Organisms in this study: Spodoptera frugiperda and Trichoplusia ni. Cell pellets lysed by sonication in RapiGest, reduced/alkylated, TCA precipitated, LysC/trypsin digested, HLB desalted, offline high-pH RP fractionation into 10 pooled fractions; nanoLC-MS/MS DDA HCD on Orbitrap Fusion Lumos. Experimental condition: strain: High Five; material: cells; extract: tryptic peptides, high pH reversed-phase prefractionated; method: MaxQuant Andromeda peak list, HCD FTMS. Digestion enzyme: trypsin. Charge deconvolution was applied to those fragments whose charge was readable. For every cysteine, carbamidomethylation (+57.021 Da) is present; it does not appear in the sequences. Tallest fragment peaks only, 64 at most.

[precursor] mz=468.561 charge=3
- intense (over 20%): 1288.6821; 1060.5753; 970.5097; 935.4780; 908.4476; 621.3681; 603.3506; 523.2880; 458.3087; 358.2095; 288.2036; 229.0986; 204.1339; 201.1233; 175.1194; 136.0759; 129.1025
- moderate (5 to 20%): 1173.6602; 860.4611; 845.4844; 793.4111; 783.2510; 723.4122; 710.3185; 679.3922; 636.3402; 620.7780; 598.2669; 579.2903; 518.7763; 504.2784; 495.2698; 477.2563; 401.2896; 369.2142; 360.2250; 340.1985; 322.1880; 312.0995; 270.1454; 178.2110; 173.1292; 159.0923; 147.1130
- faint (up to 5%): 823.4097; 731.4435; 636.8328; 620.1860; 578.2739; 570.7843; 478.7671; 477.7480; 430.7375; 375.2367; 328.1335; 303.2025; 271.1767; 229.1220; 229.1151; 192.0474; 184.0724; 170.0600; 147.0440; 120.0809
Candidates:
1. NDWQHTVYGVGK 99%
Elemental formula: C63H90N18O19
Calculated mass: 1402.6630 Da
Order not fixed by the main ion series: N1-Q4, T6-V7
Peak annotations:
147.1130 y1
204.1339 y2
303.2025 y3
360.2250 y4
523.2880 y5
723.4122 y7
860.4611 y8
430.7375 y8^2+
129.1025 y1-H2O
970.5097 y9-H2O
579.2903 y10-NH3^2+
620.7780 b11-NH3^2+
136.0759 immonium Y
159.0923 immonium W